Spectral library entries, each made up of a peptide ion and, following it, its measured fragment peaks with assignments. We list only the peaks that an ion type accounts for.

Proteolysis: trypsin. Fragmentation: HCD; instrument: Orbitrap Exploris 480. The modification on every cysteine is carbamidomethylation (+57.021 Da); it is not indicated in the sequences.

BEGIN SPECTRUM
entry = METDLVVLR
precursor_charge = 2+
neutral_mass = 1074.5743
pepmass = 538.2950
m/e,Intensity (%),annotation
158.0923,7,y1-NH3
175.1189,39,y1
185.1649,36,internal LV-CO
201.1236,9,internal DL-CO
213.1601,16,internal LV
229.1182,5,internal DL
233.0957,61,a2
261.0906,36,b2
271.1771,6,y2-NH3
288.2035,10,y2
330.1661,9,internal TDL
362.1392,4,b3
370.2453,5,y3-NH3
387.2712,24,y3
429.2350,6,internal TDLV
486.3394,37,y4
599.4230,51,y5
714.4501,30,y6
815.4975,100,y7
926.5285,11,y8-H2O
944.5400,37,y8
END SPECTRUM
How sure: firm, 99%